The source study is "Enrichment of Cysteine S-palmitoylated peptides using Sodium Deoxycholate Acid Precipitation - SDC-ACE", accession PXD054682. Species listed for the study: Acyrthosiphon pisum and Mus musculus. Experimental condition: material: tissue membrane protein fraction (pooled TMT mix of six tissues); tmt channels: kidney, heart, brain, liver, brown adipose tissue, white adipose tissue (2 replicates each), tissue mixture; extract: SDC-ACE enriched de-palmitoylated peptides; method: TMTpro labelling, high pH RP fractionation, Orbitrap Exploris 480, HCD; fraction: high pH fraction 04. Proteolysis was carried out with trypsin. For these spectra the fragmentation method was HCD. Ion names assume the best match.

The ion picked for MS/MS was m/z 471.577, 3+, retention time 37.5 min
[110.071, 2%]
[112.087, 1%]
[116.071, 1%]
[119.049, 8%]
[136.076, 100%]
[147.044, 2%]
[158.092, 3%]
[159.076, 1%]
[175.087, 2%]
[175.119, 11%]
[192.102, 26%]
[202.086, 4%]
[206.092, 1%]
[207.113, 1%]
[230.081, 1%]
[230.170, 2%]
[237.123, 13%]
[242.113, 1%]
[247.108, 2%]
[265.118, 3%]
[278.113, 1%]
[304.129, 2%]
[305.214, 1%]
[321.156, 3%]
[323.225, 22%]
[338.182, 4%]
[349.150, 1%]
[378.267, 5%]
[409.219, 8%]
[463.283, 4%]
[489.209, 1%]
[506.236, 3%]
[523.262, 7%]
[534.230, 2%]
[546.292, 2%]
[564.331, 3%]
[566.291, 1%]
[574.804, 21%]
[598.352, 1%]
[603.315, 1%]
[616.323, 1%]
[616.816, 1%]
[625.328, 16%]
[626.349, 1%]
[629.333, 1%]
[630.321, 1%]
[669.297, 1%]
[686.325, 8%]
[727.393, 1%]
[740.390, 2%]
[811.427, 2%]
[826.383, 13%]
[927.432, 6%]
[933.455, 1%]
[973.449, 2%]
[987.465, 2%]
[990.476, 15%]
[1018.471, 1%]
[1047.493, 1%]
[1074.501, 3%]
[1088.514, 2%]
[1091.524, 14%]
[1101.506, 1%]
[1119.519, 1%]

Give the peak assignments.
{"136.076": "immonium Y", "237.123": "int TY-CO", "826.383": "y7-H2O", "175.119": "y1", "686.325": "y5", "409.219": "y3", "523.262": "y4", "927.432": "y8-H2O", "338.182": "y2", "321.156": "y2-NH3", "506.236": "y4-NH3", "158.092": "y1-NH3", "265.118": "int TY", "247.108": "int TY-H2O", "987.465": "b6-NH3", "727.393": "b4", "349.150": "int YNA", "278.113": "int YN", "669.297": "y5-NH3", "598.352": "a3", "305.214": "intact tag", "159.076": "int TG", "626.349": "b3", "112.087": "immonium R-NH3"}

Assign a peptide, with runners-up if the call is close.
1) (+304.21)-YTGTYNAYR 99%

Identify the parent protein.
Mitochondrial brown fat uncoupling protein 1 (Ucp1, P12242, Mus musculus), residues 154 to 162.

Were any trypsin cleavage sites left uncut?
No missed sites.

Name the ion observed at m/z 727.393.
Peak m/z 727.393 -> b4: the first 4 residues (YTGT), charge 1+.